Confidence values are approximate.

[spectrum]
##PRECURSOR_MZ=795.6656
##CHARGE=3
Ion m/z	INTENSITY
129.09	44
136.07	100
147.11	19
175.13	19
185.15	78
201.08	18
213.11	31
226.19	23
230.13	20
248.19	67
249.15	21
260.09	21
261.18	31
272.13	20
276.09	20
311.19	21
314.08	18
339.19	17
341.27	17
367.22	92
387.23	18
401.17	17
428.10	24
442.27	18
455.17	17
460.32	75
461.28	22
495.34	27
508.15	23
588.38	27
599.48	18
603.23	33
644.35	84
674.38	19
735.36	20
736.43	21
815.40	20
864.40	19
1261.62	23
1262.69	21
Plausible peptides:
1) VIS(+79.97)DSESDIGGS(+79.97)DVEFKPDTK: 0.45
2) VISDS(+79.97)ESDIGGS(+79.97)DVEFKPDTK: 0.30
3) VISDSES(+79.97)DIGGS(+79.97)DVEFKPDTK: 0.20
Organism: Mus musculus; Measured neutral mass: 2383.975 Da
Fragment annotation for the leading candidate: 185.15 [a2], 460.32 [y4], 248.19 [y2], 129.09 [y1-H2O], 213.11 [b2], 588.38 [y5], 495.34 [b4], 1261.62 [y12-H3PO4], 461.28 [y4 13C], 1262.69 [y12-H3PO4 13C], 230.13 [y2-H2O], 815.40 [b8-H3PO4], 735.36 [y6], 864.40 [y7], 147.11 [y1], 442.27 [y4-H2O]

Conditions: The sample was obtained from Mus musculus. For these measurements the instrument was Orbitrap Fusion Lumos. Fragment m/z values are accurate only to about 0.5.